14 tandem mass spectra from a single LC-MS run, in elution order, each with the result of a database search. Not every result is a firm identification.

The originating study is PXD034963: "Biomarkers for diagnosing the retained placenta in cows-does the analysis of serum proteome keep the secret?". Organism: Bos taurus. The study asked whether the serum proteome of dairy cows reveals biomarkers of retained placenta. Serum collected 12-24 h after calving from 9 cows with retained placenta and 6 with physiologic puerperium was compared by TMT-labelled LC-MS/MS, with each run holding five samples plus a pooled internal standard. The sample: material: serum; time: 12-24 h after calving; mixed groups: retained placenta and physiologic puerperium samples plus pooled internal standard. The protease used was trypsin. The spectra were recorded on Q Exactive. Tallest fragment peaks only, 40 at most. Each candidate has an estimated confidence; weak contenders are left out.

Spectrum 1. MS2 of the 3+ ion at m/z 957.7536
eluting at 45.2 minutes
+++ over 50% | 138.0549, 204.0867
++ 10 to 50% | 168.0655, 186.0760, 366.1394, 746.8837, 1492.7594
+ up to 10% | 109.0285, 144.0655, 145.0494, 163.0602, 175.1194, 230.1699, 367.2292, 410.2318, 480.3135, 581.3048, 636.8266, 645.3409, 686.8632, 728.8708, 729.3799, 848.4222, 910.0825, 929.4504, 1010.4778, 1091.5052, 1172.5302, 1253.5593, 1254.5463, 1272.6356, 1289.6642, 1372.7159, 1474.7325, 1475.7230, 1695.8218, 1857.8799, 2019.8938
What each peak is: ox HexNAc fragment = 138.05, ox HexNAc fragment = 144.07, ox HexNAc-2H2O = 168.07, y1 = 175.12, ox HexNAc-H2O = 186.08, ox HexNAc = 204.09, intact tag = 230.17, ox HexHexNAc = 366.14, b1 = 367.23, b2 = 480.31, y5 = 581.30, Y0 2+ = 645.34, Y1 2+ = 746.88, Y2 2+ = 848.42, Y3 2+ = 929.45, Y4 2+ = 1010.48, Y5 2+ = 1091.51, Y0 = 1289.66, Y1 = 1492.76, Y2 = 1695.82, Y3 = 1857.88
Leading candidate: (+229.16)-HLN(+1581.56)DTFSAR
Est. probability: 90%
Not ruled out: none
Molecular formula: C113[13C]4H188N19[15N]O62
Calculated monoisotopic mass: 2870.2278 Da
Matched intensity: 89%
Backbone bonds with an ion: 4 of 8
Observed mass: 2870.239 Da

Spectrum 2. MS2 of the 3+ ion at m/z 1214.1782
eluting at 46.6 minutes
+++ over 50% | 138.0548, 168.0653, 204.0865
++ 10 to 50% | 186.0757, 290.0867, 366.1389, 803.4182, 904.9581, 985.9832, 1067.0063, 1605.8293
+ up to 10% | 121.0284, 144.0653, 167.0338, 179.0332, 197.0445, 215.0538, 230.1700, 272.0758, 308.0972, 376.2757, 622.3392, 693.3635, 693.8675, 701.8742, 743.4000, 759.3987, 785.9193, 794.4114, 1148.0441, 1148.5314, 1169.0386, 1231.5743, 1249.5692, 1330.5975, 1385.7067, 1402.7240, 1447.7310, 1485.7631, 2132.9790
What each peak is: ox HexNAc fragment = 138.05, ox HexNAc fragment = 144.07, ox HexNAc-2H2O = 168.07, ox HexNAc-H2O = 186.08, ox HexNAc = 204.09, intact tag = 230.17, ox NeuGc-H2O = 290.09, ox NeuGc = 308.10, ox HexHexNAc = 366.14, y1 = 376.28, y3 = 622.34, Y0 2+ = 701.87, y4 = 759.40, Y1 2+ = 803.42, Y2 2+ = 904.96, Y3 2+ = 985.98, Y4 2+ = 1067.01, Y5 2+ = 1148.04, Y0 = 1402.72, Y1 = 1605.83, Y4 = 2132.98
Leading candidate: (+229.16)-N(+2236.76)ATQHMDK(+229.16) via the M+1 peak
Est. probability: 90%
Not ruled out: none
Molecular formula: C137[13C]8H237N21[15N]2O81S
Calculated monoisotopic mass: 3638.5063 Da
Matched intensity: 88%
Backbone bonds with an ion: 3 of 7
Observed mass: 3639.513 Da (M+1 peak)

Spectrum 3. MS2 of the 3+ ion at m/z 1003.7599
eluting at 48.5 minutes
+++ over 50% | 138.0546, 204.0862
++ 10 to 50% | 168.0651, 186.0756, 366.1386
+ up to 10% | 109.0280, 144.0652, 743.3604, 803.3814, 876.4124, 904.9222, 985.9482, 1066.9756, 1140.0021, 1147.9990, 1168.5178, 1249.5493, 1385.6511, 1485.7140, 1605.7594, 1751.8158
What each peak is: nothing assigned
Leading candidate: none found
Observed mass: 3008.258 Da

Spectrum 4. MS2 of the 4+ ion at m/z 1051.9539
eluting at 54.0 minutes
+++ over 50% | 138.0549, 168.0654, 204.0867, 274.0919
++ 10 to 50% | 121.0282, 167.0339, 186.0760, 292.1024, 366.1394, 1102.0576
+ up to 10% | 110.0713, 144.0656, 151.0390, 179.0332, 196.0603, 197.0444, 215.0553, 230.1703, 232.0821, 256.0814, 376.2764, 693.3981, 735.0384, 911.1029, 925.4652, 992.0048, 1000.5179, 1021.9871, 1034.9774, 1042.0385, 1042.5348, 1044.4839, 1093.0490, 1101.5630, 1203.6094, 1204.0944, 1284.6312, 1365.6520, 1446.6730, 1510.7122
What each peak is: immonium H = 110.07, ox HexNAc fragment = 138.05, ox HexNAc fragment = 144.07, ox HexNAc-2H2O = 168.07, ox HexNAc-H2O = 186.08, ox HexNAc = 204.09, intact tag = 230.17, ox NeuAc-H2O = 274.09, ox NeuAc = 292.10, ox HexHexNAc = 366.14, y1 = 376.28, Y1 3+ = 735.04, b6 = 925.47, Y0 2+ = 1000.52, Y1 2+ = 1102.06, Y2 2+ = 1203.61, Y3 2+ = 1284.63, Y4 2+ = 1365.65, Y5 2+ = 1446.67, b11 = 1510.71
Leading candidate: (+229.16)-HTEQAEFHVSDN(+2204.77)K(+229.16)
Est. probability: 90%
Not ruled out: none
Molecular formula: C165[13C]8H272N28[15N]2O89
Calculated monoisotopic mass: 4203.7889 Da
Matched intensity: 83%
Backbone bonds with an ion: 3 of 12
Observed mass: 4203.786 Da

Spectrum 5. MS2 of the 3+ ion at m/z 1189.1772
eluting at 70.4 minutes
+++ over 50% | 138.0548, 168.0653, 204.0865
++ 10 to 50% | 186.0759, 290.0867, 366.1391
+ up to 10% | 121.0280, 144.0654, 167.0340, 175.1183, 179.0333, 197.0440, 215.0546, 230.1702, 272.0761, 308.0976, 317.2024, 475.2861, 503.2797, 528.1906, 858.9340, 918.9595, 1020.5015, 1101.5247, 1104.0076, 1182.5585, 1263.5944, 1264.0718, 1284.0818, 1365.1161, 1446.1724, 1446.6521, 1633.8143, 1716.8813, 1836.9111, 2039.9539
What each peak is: ox HexNAc fragment = 138.05, ox HexNAc fragment = 144.07, ox HexNAc-2H2O = 168.07, y1 = 175.12, ox HexNAc-H2O = 186.08, ox HexNAc = 204.09, intact tag = 230.17, ox NeuGc-H2O = 290.09, ox NeuGc = 308.10, b1 = 317.20, ox HexHexNAc = 366.14, a2 = 475.29, b2 = 503.28, ox Hex2HexNAc = 528.19, Y1 2+ = 918.96, Y2 2+ = 1020.50, b8 = 1101.52, Y4 2+ = 1182.56, Y5 2+ = 1263.59, Y0 = 1633.81, Y1 = 1836.91, Y2 = 2039.95
Leading candidate: (+229.16)-SWPAVGN(+1929.67)C(+57.02)SSAIR via the M+2 peak
Est. probability: 90%
Not ruled out: none
Molecular formula: C140[13C]4H232N25[15N]O75S
Calculated monoisotopic mass: 3562.4965 Da
Matched intensity: 92%
Backbone bonds with an ion: 4 of 12
Observed mass: 3564.510 Da (M+2 peak)

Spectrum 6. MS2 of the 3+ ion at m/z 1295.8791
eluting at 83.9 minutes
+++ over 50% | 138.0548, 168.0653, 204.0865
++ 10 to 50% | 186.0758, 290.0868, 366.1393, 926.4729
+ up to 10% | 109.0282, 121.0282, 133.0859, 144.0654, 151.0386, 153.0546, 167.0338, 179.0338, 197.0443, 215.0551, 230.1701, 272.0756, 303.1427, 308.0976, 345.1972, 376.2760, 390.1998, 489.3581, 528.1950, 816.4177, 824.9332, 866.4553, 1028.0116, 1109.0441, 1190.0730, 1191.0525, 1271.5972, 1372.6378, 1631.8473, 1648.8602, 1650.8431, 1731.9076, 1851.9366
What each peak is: ox HexNAc fragment = 138.05, ox HexNAc fragment = 144.07, ox HexNAc-2H2O = 168.07, ox HexNAc-H2O = 186.08, ox HexNAc = 204.09, intact tag = 230.17, ox NeuGc-H2O = 290.09, ox NeuGc = 308.10, ox HexHexNAc = 366.14, y1 = 376.28, b1 = 390.20, y2 = 489.36, ox Hex2HexNAc = 528.20, Y0 2+ = 824.93, y5-NH3 = 866.46, Y1 2+ = 926.47, Y2 2+ = 1028.01, Y3 2+ = 1109.04, Y4 2+ = 1190.07, Y0 = 1648.86, Y1 = 1851.94
Leading candidate: (+229.16)-C(+57.02)VYN(+2236.76)C(+57.02)SFIK(+229.16)
Est. probability: 90%
Not ruled out: none
Molecular formula: C152[13C]8H255N21[15N]2O82S2
Calculated monoisotopic mass: 3884.6141 Da
Matched intensity: 89%
Backbone bonds with an ion: 3 of 8
Observed mass: 3884.615 Da

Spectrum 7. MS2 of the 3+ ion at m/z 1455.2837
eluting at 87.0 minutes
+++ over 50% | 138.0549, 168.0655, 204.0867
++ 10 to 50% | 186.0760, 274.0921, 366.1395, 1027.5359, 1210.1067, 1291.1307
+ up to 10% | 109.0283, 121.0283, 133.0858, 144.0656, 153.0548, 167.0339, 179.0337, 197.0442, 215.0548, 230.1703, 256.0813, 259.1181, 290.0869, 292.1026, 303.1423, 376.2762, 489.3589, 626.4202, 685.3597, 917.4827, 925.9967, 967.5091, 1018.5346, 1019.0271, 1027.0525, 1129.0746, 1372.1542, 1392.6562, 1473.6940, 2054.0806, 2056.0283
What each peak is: ox HexNAc fragment = 138.05, ox HexNAc fragment = 144.07, ox HexNAc-2H2O = 168.07, ox HexNAc-H2O = 186.08, ox HexNAc = 204.09, intact tag = 230.17, ox NeuAc-H2O = 274.09, ox NeuGc-H2O = 290.09, ox NeuAc = 292.10, ox HexHexNAc = 366.14, y1 = 376.28, y2 = 489.36, y3 = 626.42, Y1 3+ = 685.36, Y0 2+ = 926.00, Y1 2+ = 1027.54, Y2 2+ = 1129.07, Y3 2+ = 1210.11, Y4 2+ = 1291.13, Y5 2+ = 1372.15, Y1 = 2054.08
Leading candidate: (+229.16)-NENFN(+2511.86)FTEHLK(+229.16) via the M+1 peak
Est. probability: 90%
Not ruled out: none
Molecular formula: C173[13C]8H282N26[15N]2O94
Calculated monoisotopic mass: 4361.8356 Da
Matched intensity: 86%
Backbone bonds with an ion: 3 of 10
Observed mass: 4362.829 Da (M+1 peak)

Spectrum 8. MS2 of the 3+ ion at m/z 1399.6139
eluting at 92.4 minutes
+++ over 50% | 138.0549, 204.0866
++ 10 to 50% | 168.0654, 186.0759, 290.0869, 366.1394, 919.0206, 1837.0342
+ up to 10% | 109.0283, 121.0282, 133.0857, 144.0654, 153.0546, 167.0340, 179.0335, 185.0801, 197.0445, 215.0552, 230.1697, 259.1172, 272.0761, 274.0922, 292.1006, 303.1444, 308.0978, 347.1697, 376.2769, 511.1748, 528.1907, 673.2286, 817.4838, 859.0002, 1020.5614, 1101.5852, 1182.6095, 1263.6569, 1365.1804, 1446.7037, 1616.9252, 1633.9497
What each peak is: nothing assigned
Leading candidate: no reliable match
Observed mass: 4195.820 Da

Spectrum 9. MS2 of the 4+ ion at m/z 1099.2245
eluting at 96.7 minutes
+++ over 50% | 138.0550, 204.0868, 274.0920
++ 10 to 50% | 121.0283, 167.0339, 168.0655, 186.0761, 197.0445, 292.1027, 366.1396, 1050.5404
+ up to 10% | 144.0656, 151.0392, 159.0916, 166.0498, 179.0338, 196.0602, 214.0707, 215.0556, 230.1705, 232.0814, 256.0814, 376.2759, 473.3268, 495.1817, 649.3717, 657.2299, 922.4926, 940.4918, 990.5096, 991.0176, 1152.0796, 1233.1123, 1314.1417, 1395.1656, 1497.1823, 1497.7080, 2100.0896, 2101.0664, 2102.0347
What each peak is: ox HexNAc fragment = 138.06, ox HexNAc fragment = 144.07, ox HexNAc-2H2O = 168.07, ox HexNAc-H2O = 186.08, ox HexNAc = 204.09, intact tag = 230.17, ox NeuAc-H2O = 274.09, ox NeuAc = 292.10, ox HexHexNAc = 366.14, y1 = 376.28, y4 = 649.37, ox HexHexNAcNeuAc = 657.23, y6 = 922.49, Y1 2+ = 1050.54, Y2 2+ = 1152.08, Y3 2+ = 1233.11, Y4 2+ = 1314.14, Y5 2+ = 1395.17, Y1 = 2100.09
Leading candidate: (+229.16)-N(+2495.87)SSLC(+57.02)ALC(+57.02)IGSEK(+229.16) via the M+1 peak
Est. probability: 90%
Not ruled out: none
Molecular formula: C168[13C]8H292N26[15N]2O95S2
Calculated monoisotopic mass: 4391.8529 Da
Matched intensity: 80%
Backbone bonds with an ion: 3 of 12
Observed mass: 4392.869 Da (M+1 peak)

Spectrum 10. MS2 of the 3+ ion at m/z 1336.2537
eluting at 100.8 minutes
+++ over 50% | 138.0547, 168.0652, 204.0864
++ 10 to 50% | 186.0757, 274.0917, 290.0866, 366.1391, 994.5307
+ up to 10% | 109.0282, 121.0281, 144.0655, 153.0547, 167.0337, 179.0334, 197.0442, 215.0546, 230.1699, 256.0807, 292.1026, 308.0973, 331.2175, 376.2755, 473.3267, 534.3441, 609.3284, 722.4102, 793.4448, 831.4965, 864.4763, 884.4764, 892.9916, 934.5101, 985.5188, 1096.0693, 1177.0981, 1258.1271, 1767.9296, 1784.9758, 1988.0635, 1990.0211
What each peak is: ox HexNAc fragment = 138.05, ox HexNAc fragment = 144.07, ox HexNAc-2H2O = 168.07, ox HexNAc-H2O = 186.08, ox HexNAc = 204.09, intact tag = 230.17, ox NeuAc-H2O = 274.09, ox NeuGc-H2O = 290.09, ox NeuAc = 292.10, ox NeuGc = 308.10, b1 = 331.22, ox HexHexNAc = 366.14, y1 = 376.28, y3 = 534.34, b3 = 609.33, b4 = 722.41, b5 = 793.44, b6 = 864.48, Y0 2+ = 892.99, Y1 2+ = 994.53, Y2 2+ = 1096.07, Y3 2+ = 1177.10, Y4 2+ = 1258.13, Y0 = 1784.98, Y1 = 1988.06
Leading candidate: (+229.16)-TFMLAASWN(+2220.77)GTK(+229.16) via the M+1 peak
Est. probability: 90%
Not ruled out: none
Molecular formula: C160[13C]8H267N23[15N]2O83S
Calculated monoisotopic mass: 4004.7370 Da
Matched intensity: 91%
Backbone bonds with an ion: 7 of 11
Observed mass: 4005.739 Da (M+1 peak)

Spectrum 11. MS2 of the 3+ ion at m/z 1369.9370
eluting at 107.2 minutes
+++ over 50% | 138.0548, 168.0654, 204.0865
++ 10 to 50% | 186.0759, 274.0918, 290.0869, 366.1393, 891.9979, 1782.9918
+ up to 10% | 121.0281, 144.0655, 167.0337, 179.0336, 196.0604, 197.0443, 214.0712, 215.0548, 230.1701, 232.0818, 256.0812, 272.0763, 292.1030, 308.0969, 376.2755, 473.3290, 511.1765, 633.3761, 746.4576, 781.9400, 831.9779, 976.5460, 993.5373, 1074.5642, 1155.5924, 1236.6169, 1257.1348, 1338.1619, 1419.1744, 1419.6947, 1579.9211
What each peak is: ox HexNAc fragment = 138.05, ox HexNAc fragment = 144.07, ox HexNAc-2H2O = 168.07, ox HexNAc-H2O = 186.08, ox HexNAc = 204.09, intact tag = 230.17, ox NeuAc-H2O = 274.09, ox NeuGc-H2O = 290.09, ox NeuAc = 292.10, ox NeuGc = 308.10, ox HexHexNAc = 366.14, y1 = 376.28, y3 = 633.38, y4 = 746.46, Y1 2+ = 892.00, y6 = 976.55, Y2 2+ = 993.54, Y3 2+ = 1074.56, Y4 2+ = 1155.59, Y5 2+ = 1236.62, Y0 = 1579.92, Y1 = 1782.99
Leading candidate: (+229.16)-FNLTEIQEK(+229.16) plus an N-glycan near 2528 Da; its composition is open
Est. probability: 90%
Not ruled out: none
Observed mass: 4106.789 Da

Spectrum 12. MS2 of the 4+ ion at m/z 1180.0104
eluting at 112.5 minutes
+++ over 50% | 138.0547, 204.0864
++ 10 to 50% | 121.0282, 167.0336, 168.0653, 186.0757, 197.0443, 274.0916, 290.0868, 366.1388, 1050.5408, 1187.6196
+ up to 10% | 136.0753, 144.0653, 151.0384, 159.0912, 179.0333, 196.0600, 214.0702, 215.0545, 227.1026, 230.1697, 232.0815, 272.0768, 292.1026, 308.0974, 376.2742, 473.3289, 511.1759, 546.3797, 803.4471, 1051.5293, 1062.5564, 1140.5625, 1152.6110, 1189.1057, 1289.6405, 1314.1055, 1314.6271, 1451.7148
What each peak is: nothing assigned
Leading candidate: no confident match
Observed mass: 4716.012 Da

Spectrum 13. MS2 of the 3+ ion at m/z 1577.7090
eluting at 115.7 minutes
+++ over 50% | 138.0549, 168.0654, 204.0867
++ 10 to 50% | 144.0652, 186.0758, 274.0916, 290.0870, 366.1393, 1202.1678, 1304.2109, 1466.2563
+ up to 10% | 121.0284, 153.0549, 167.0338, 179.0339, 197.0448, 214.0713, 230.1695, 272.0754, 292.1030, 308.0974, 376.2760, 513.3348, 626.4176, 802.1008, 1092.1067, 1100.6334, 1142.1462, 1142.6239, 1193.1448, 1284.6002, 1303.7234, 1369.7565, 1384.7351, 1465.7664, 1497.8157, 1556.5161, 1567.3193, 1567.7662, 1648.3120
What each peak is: ox HexNAc fragment = 138.05, ox HexNAc fragment = 144.07, ox HexNAc-2H2O = 168.07, ox HexNAc-H2O = 186.08, ox HexNAc = 204.09, intact tag = 230.17, ox NeuAc-H2O = 274.09, ox NeuAc = 292.10, ox HexHexNAc = 366.14, y1 = 376.28, y2 = 513.33, y3 = 626.42, Y0 2+ = 1100.63, Y1 2+ = 1202.17, Y2 2+ = 1303.72, y10 = 1369.76, Y3 2+ = 1384.74, Y4 2+ = 1465.77, Y4 2+ iso1 = 1466.26
Leading candidate: (+229.16)-GLGFNLTELAEAEIHK(+229.16), glycosylated (about 2530 Da of glycan, composition uncertain), taking the precursor as the M+1 isotope peak
Est. probability: 90%
Not ruled out: none
Observed mass: 4730.105 Da

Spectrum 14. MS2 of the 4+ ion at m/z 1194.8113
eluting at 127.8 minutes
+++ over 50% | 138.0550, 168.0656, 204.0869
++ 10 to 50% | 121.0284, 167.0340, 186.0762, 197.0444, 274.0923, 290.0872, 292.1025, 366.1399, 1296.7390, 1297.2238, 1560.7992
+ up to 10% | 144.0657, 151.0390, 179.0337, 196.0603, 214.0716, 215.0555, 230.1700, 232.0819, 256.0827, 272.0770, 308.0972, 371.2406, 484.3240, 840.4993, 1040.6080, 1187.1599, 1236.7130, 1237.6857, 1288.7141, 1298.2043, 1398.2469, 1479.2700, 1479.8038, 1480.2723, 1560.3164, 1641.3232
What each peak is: ox HexNAc fragment = 138.06, ox HexNAc fragment = 144.07, ox HexNAc-2H2O = 168.07, ox HexNAc-H2O = 186.08, ox HexNAc = 204.09, intact tag = 230.17, ox HexHexNAc = 366.14, y3 = 371.24, y4 = 484.32, y7 = 840.50, y9 = 1040.61, y11 = 1288.71, Y2 2+ = 1398.25, Y3 2+ = 1479.27, Y4 2+ = 1560.32, Y5 2+ = 1641.32
Leading candidate: (+229.16)-VTNETLTLTFTVLQDIPVR with an N-glycan of about 2385 Da, composition not settled, taking the precursor as the M+2 isotope peak
Est. probability: 90%
Not ruled out: none
Observed mass: 4775.216 Da